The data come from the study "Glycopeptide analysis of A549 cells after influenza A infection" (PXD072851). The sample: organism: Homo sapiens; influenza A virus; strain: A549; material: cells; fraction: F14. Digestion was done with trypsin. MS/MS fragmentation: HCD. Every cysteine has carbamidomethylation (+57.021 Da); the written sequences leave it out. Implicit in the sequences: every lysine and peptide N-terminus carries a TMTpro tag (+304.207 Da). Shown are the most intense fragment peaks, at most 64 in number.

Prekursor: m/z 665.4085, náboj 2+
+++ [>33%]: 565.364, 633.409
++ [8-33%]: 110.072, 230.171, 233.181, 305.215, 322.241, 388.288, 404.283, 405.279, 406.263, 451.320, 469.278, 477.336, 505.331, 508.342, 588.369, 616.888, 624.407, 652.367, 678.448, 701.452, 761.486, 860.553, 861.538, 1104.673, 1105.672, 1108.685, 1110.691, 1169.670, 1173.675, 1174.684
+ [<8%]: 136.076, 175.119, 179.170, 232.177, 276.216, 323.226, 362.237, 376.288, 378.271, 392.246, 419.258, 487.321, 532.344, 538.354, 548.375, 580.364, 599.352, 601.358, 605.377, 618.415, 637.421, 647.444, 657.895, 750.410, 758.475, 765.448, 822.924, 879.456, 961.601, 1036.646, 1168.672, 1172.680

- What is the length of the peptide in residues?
  Number of residues: 7.

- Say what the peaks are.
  {"633.409": "precursor-CH4SO^2", "565.364": "y3", "305.215": "intact tag", "406.263": "b1", "451.320": "y1", "505.331": "b2", "477.336": "a2", "761.486": "y5-CH4SO", "588.369": "b3-CH4SO", "701.452": "b4-CH4SO", "678.448": "y4", "652.367": "b3", "860.553": "y6-CH4SO", "508.342": "y2", "765.448": "b4", "487.321": "b2-H2O", "378.271": "a1", "758.475": "b5-CH4SO"}

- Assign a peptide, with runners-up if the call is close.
  TVM[Oxidation]IGGK (prob. 99%)

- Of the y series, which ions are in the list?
  y1, y2, y3 and y4.

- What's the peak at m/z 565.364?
  The peak at m/z 565.364 is y3: the last 3 residues (GGK), charge 1+.

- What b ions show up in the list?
  b1, b2, b3 and b4.